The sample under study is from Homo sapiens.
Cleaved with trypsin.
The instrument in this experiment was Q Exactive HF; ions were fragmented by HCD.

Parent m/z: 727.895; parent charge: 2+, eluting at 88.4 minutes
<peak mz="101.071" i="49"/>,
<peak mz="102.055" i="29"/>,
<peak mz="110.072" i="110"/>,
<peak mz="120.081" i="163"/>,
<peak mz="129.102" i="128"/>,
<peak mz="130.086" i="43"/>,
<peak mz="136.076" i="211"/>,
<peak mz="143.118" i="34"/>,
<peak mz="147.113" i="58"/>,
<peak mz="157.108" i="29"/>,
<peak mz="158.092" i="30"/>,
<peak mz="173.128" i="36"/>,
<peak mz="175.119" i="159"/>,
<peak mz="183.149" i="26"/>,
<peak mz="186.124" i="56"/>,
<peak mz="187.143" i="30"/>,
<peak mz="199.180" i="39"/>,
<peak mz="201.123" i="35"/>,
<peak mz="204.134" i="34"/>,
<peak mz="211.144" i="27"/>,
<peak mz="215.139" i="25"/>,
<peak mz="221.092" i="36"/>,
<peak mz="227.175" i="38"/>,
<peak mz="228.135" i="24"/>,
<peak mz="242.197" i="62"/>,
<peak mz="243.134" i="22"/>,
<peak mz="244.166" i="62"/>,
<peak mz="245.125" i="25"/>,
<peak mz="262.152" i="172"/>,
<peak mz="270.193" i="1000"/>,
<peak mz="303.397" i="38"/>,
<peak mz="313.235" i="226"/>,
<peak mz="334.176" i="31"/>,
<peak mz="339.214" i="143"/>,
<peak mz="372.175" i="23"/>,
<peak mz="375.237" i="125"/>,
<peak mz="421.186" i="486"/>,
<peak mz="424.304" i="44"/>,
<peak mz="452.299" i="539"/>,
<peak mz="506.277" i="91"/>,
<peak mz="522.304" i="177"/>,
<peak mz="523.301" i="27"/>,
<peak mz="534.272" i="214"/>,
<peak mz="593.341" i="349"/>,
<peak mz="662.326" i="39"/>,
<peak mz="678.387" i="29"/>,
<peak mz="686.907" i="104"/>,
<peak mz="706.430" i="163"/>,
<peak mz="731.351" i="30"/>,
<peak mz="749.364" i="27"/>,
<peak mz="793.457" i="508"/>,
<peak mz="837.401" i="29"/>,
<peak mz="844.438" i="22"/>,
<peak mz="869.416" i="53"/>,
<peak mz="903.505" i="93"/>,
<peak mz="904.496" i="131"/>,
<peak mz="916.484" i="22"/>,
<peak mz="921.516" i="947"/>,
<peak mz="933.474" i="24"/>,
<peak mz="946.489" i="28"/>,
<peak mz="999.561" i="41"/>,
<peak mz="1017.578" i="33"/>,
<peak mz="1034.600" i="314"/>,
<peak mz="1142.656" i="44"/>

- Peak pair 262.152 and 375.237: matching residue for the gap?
  The residue matching the gap of 113.085 is leucine or isoleucine (L/I), residue mass 113.084.

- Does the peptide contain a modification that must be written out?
  Yes. Modification(s): trioxidation on C3.

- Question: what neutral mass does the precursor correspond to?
  A neutral mass of 1453.775 Da follows from (m/z − 1.00728) × 2.

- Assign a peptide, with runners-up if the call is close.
  - RLC(triox)LQSIAFISR: fairly confident, 90%

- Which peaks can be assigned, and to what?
  101.071 (immonium Q); 120.081 (immonium F); 157.108 (y1-H2O+); 158.092 (y1-NH3+); 173.128 (int SI-CO); 175.119 (y1+); 201.123 (int SI); 242.197 (a2+); 245.125 (y2-NH3+); 262.152 (y2+); 270.193 (b2+); 375.237 (y3+); 421.186 (b3+); 506.277 (a4+); 522.304 (y4+); 534.272 (b4+); 593.341 (y5+); 662.326 (b5+); 706.430 (y6+); 731.351 (b6-H2O+); 749.364 (b6+); 793.457 (y7+); 844.438 (b7-H2O+); 903.505 (y8-H2O+); 904.496 (y8-NH3+); 921.516 (y8+); 1017.578 (y9-NH3+); 1034.600 (y9+)

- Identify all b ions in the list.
  b2, b3, b4, b5 and b6.

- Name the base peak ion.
  The ion b2+ accounts for m/z 270.193: the first 2 residues (RL), charge 1+.